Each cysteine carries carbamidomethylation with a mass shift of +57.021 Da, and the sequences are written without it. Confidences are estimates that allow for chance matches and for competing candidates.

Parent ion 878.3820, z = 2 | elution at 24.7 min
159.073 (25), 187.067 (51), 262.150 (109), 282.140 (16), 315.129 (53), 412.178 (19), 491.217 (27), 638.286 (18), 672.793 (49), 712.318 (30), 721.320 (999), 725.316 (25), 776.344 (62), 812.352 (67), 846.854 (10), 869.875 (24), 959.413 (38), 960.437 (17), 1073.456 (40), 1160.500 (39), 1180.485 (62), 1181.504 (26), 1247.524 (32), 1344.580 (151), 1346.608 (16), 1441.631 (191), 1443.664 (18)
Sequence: GEQPPSSNFSSFNDSR
Match confidence: confident, 99%
Mods: none; Mass error: -0.1 ppm; Matched intensity: 89%; Bonds covered: 11 of 15; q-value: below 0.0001; Precursor neutral mass: 1754.749 Da; Stretches of unproven order: G1-Q3, N13-D14, S15-R16
Peak assignments:
mz,ion
262.150,y2
491.217,y4
638.286,y5
725.316,y6
812.352,y7
959.413,y8
1073.456,y9
1160.500,y10
1247.524,y11
1344.580,y12
672.793,y12²⁺
1441.631,y13
721.320,y13²⁺
315.129,b3
412.178,b4
712.318,y13-H2O²⁺
776.344,y14-H2O²⁺
869.875,precursor-NH3²⁺

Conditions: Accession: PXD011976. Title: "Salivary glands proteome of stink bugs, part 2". In terms of species, the sample is from Nezara viridula. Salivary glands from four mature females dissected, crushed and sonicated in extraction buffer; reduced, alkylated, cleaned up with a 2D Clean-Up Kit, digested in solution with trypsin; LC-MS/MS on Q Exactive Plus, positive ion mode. Experimental condition: material: salivary glands; sex and stage: mature female; extract: soluble protein extract, trypsin digest. Peptides were produced with trypsin as the protease. Instrument: Q Exactive Plus.